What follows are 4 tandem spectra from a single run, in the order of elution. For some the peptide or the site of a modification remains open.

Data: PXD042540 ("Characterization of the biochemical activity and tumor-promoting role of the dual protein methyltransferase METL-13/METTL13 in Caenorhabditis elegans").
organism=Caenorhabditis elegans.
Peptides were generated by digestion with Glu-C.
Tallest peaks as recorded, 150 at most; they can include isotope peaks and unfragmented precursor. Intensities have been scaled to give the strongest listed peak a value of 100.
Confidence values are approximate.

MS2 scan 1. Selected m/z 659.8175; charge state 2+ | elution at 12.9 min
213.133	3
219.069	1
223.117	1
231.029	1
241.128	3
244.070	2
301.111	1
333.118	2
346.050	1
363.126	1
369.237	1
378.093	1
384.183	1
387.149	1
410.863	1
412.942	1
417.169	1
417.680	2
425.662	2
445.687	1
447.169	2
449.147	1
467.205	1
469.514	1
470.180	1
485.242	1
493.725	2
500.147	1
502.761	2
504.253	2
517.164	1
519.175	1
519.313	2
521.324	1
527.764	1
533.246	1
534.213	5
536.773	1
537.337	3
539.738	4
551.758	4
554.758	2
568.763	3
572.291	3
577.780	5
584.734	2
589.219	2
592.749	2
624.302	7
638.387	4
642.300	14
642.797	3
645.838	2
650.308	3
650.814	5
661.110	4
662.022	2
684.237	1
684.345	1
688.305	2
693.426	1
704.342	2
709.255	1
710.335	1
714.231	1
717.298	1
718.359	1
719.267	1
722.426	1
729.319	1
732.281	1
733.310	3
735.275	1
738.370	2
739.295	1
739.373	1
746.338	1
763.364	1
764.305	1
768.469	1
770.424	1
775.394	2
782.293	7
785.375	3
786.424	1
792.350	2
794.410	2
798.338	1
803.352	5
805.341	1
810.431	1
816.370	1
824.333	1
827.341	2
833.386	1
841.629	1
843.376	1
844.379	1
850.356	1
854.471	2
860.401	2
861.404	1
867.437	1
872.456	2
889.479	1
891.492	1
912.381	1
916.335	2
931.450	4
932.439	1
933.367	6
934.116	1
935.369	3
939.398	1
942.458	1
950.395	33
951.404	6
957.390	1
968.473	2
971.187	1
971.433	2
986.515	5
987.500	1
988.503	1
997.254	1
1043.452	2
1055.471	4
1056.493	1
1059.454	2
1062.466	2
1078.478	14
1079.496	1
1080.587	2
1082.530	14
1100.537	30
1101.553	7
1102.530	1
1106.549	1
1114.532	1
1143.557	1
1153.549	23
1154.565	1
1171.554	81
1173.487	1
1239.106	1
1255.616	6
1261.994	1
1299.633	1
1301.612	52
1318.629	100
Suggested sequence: (ac)-VVKPATM(ox)SNNAE (confidence 80%)
What each peak is: 485.242 [b9-NH3^2], 534.213 [y5], 537.337 [b5], 539.738 [y10^2], 577.780 [b11-NH3^2], 638.387 [b6], 650.814 [p-H2O^2], 782.293 [y7], 872.456 [b8], 933.367 [y9-NH3], 950.395 [y9], 951.404 [y9 M+1], 968.473 [b9-H2O], 986.515 [b9], 1078.478 [y10], 1082.530 [b10-H2O], 1100.537 [b10], 1153.549 [b11-H2O], 1171.554 [b11], 1318.629 [p]

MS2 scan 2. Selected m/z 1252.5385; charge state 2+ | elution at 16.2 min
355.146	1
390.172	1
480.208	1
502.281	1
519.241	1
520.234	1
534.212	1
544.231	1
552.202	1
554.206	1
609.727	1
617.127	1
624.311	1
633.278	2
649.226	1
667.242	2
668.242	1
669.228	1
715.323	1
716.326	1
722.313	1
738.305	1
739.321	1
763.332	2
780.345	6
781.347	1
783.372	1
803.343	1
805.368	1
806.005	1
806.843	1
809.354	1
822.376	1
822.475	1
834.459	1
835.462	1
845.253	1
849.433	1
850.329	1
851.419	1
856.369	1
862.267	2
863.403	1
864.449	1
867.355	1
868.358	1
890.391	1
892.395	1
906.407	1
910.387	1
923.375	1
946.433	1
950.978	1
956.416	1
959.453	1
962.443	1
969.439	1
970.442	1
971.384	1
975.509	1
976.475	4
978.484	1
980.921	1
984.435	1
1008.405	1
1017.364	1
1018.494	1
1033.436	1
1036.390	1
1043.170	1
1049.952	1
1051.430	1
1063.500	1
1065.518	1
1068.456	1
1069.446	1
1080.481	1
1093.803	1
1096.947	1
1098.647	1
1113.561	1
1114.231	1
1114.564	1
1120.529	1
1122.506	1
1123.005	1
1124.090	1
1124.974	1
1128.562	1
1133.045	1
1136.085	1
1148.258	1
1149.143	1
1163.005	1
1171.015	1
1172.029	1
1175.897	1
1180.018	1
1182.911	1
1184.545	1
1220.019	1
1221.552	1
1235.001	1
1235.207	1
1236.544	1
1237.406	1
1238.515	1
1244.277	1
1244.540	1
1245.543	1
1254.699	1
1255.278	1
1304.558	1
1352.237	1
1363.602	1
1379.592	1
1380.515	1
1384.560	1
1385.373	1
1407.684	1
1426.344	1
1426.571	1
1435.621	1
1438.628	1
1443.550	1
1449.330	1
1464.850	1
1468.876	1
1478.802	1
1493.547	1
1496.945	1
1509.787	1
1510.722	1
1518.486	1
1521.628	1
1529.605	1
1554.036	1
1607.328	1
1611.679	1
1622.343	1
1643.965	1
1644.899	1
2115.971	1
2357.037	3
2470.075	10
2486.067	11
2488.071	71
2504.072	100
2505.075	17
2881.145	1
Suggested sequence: (ac)-AM(ox)QYDLSTTGGNSGSPVFNEKNE (confidence 35%)
What each peak is: 519.241 [y4], 552.202 [b4], 633.278 [y5], 649.226 [b5-H2O], 667.242 [b5], 668.242 [b5 M+1], 716.326 [b6-CH4SO], 763.332 [y6-NH3], 780.345 [y6], 781.347 [y6 M+1], 850.329 [b7-NH3], 867.355 [b7], 868.358 [b7 M+1], 959.453 [y8-NH3], 976.475 [y8], 1049.952 [y20-NH3^2], 1051.430 [b9-H2O], 1063.500 [y9], 1069.446 [b9], 1120.529 [y10], 1122.506 [y21^2], 1123.005 [y21^2 M+1], 1304.558 [y12-NH3], 1384.560 [b13], 1435.621 [y14], 2115.971 [y20], 2357.037 [b22], 2504.072 [p], 2505.075 [p M+1]

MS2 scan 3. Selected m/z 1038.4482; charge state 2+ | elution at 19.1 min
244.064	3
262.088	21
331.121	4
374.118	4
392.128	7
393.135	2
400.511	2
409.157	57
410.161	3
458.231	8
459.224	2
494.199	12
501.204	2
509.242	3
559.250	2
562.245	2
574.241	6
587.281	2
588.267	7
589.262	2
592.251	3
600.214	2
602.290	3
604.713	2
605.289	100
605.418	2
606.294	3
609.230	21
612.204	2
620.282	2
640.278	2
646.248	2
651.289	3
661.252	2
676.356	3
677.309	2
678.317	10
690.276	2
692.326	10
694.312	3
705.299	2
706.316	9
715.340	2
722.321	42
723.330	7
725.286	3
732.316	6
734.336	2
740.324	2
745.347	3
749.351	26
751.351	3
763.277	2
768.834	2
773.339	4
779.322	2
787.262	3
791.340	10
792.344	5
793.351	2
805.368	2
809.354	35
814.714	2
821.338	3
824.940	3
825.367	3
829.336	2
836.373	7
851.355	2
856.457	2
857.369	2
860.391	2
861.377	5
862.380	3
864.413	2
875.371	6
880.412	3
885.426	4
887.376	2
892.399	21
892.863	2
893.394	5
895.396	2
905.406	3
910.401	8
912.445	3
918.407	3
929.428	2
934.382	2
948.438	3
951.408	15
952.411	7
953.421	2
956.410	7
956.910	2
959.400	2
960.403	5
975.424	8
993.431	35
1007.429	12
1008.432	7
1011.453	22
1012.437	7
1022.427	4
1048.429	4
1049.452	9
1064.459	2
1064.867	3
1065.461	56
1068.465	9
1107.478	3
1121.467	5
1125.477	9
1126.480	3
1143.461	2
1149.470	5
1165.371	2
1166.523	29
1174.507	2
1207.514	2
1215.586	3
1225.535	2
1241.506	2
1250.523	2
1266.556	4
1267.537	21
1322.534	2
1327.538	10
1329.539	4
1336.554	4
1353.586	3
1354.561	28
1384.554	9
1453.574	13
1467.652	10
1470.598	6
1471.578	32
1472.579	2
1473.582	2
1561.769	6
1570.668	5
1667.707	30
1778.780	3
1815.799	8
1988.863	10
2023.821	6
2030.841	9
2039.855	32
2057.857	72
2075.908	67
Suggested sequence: AMQYDLSTTGGN(deam)SGSPVFNE (confidence 99%)
Precursor mass error: +1.4 ppm | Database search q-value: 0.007 | From protein: Glutamyl endopeptidase (sspA, P0C1U8) | Organism: Staphylococcus aureus
What each peak is: 331.121 [internal TGGN(deam)], 494.199 [b4], 587.281 [y5-H2O], 588.267 [y5-NH3], 605.289 [y5], 606.294 [y5 M+1], 609.230 [b5], 692.326 [y6], 705.299 [b6-NH3], 722.321 [b6], 723.330 [b6 M+1], 732.316 [y7-NH3], 749.351 [y7], 791.340 [b7-H2O], 792.344 [b7-H2O M+1], 793.351 [b7-H2O M+2], 809.354 [b7], 836.373 [y8], 892.399 [b8-H2O], 910.401 [b8], 934.382 [y9-NH3], 951.408 [y9], 952.411 [y9 M+1], 953.421 [y9 M+2], 993.431 [b9-H2O], 1011.453 [b9], 1048.429 [y11-NH3], 1065.461 [y11], 1068.465 [b10], 1107.478 [b11-H2O], 1125.477 [b11], 1126.480 [b11 M+1], 1149.470 [y12-NH3], 1250.523 [y13-NH3], 1267.537 [y13], 1327.538 [b13], 1336.554 [y14-H2O], 1354.561 [y14], 1384.554 [b14], 1453.574 [b15-H2O], 1467.652 [y15], 1471.578 [b15], 1472.579 [b15 M+1], 1473.582 [b15 M+2], 1667.707 [b17]

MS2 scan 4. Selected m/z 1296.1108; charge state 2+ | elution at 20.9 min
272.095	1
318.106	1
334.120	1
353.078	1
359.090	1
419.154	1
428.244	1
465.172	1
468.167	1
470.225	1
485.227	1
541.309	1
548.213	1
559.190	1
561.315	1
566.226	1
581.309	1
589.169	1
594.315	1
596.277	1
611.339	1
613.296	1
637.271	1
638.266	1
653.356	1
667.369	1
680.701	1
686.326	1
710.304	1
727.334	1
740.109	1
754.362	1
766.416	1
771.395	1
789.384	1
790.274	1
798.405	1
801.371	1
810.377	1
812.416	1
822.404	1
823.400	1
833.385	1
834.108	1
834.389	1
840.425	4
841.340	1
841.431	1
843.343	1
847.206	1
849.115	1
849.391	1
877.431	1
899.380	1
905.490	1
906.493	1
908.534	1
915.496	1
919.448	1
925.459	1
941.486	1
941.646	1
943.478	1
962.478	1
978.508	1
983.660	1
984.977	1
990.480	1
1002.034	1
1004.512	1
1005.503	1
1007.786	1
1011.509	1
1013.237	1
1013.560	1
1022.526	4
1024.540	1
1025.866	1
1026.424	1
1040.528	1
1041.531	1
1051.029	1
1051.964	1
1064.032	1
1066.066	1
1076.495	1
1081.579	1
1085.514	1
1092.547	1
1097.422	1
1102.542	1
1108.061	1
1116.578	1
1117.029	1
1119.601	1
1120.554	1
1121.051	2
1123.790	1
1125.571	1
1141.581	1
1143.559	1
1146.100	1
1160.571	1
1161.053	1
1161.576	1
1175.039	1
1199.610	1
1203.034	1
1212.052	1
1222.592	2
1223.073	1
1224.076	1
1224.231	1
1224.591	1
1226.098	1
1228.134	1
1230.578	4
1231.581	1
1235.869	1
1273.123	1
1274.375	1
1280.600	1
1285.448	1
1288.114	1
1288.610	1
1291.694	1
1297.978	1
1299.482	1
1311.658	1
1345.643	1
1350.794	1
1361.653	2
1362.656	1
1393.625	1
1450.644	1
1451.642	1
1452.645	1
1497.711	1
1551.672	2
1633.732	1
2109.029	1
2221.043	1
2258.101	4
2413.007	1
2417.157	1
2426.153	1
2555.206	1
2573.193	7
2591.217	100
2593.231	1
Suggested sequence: (ac)-TQVNQNITVTGYPGDKPVATMWE (confidence 35%)
What each peak is: 465.172 [y3], 485.227 [b4], 548.213 [y4-H2O], 566.226 [y4], 613.296 [b5], 637.271 [y5], 686.326 [internal PVATMW], 710.304 [b6-NH3], 727.334 [b6], 822.404 [b7-H2O], 823.400 [b7-H2O M+1], 833.385 [y7], 834.389 [y7 M+1], 840.425 [b7], 841.431 [b7 M+1], 919.448 [b17-H2O^2], 943.478 [y8-H2O], 1004.512 [b19-H2O^2], 1022.526 [b9-H2O], 1040.528 [b9], 1041.531 [b9 M+1], 1064.032 [b20^2], 1076.495 [y9], 1120.554 [b21-H2O^2], 1121.051 [b21-NH3^2], 1141.581 [b10], 1160.571 [y21^2], 1222.592 [b22^2], 1230.578 [y11], 1231.581 [y11 M+1], 1361.653 [b12], 1362.656 [b12 M+1], 1393.625 [y12], 1450.644 [y13], 1497.711 [b14-H2O], 1633.732 [y15-NH3], 2109.029 [b20-H2O], 2221.043 [y20], 2258.101 [b21], 2426.153 [b22-H2O]